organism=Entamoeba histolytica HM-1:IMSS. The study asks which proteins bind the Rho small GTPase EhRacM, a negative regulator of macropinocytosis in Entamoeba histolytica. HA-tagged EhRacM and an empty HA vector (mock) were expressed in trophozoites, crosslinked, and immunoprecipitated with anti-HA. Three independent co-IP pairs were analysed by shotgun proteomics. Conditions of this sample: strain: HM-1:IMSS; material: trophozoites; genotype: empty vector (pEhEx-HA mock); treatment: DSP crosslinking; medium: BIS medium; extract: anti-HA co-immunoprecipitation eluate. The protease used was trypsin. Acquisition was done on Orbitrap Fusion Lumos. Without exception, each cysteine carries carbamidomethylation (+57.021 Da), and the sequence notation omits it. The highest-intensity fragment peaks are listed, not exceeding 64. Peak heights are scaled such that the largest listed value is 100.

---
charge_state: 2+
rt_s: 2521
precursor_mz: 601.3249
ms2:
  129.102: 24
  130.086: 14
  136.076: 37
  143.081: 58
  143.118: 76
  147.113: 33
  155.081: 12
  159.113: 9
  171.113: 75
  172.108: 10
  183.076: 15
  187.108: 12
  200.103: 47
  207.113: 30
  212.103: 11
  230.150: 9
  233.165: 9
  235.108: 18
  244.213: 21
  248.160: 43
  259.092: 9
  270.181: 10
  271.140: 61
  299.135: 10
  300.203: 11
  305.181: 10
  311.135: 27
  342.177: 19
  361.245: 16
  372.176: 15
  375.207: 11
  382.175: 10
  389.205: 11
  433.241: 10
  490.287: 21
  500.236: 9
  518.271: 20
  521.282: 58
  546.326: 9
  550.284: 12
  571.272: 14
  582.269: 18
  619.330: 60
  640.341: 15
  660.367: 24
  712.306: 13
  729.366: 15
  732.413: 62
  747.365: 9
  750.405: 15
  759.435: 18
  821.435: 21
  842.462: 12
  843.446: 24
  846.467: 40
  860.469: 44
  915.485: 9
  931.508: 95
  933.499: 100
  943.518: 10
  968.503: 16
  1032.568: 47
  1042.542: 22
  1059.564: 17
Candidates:
* AAQAQIEEITK, 99%
Mods: none
Theoretical neutral mass: 1200.6350 Da
Precursor error: +0.2 ppm
Share of listed intensity explained: 48%
Cleavages seen: 9 of 10
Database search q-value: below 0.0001
Peak assignments: {"y1-H2O": 129.102, "y1-NH3": 130.086, "b2": 143.081, "y1": 147.113, "int AQ-CO": 172.108, "int AQ": 200.103, "y2-H2O": 230.150, "y2": 248.160, "int EE": 259.092, "b3": 271.140, "b4": 342.177, "y3": 361.245, "int IEE": 372.176, "y4": 490.287, "int QIEE": 500.236, "y9-H2O 2+": 521.282, "y5": 619.330, "y6": 732.413, "y7-H2O": 842.462, "y7-NH3": 843.446, "y7": 860.469, "y8": 931.508, "y9-NH3": 1042.542, "y9": 1059.564}
Likely also present: AVVSSVNLQGTK, charge 2, m/z 601.84; its peaks: b2 171.113, b3 270.181, y3 305.181, y4 433.241, y5 546.326, y6 660.367, y7 759.435, y8 846.467, y9 933.499, y10 1032.568